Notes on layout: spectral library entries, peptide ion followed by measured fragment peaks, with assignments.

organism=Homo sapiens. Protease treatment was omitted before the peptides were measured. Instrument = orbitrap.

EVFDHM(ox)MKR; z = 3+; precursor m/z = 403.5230
120.081 : 935 imm. F
129.103 : 489
131.071 : 51
133.086 : 36
136.076 : 167
138.092 : 73
141.103 : 38
155.119 : 52
158.093 : 91 y1-NH3
159.077 : 85
169.098 : 41
175.099 : 36
175.120 : 709 y1
183.113 : 754
187.108 : 135
201.124 : 276 a2
211.109 : 39 b2-H2O
217.097 : 28
221.104 : 40
225.099 : 65
229.119 : 25 b2
235.108 : 56
236.067 : 44
241.130 : 24
247.108 : 28
247.154 : 47
253.094 : 157
261.028 : 22
261.152 : 40
263.102 : 25
281.125 : 37
286.189 : 29 y2-NH3
288.204 : 18
303.145 : 20
303.215 : 78 y2
303.696 : 103
305.694 : 35
311.198 : 55
317.693 : 24
331.166 : 37
338.184 : 68
359.213 : 63
382.152 : 42
384.237 : 37
386.261 : 88
389.198 : 33
400.162 : 89 internal-FDH
434.256 : 195 y3
439.842 : 25
457.339 : 22
467.222 : 34
473.320 : 31
481.718 : 25 y7-H2O++
488.272 : 33
488.776 : 49
496.785 : 21
500.265 : 58
501.352 : 31
502.281 : 37
508.258 : 19
517.293 : 564 y4-CH4SO
521.296 : 139
525.188 : 30
540.277 : 90
551.811 : 19
561.195 : 27
563.275 : 23
571.293 : 30
573.375 : 39
579.333 : 23
581.292 : 141 y4
596.231 : 53
605.347 : 31
610.379 : 48
618.343 : 27
654.352 : 1000 y5-CH4SO
664.334 : 37
700.336 : 36
707.268 : 57
707.391 : 54
709.259 : 24
711.427 : 84
718.341 : 338
734.342 : 80
751.368 : 180
769.379 : 537 y6-CH4SO
770.371 : 26
782.467 : 58
815.361 : 74 y6-H2O
822.386 : 22
833.368 : 185
836.356 : 26
837.420 : 84
879.510 : 122
898.437 : 218
916.448 : 383 y7-CH4SO
980.447 : 133 y7
993.568 : 178
1031.421 : 48
1092.630 : 35
Assignment confidence: 0.98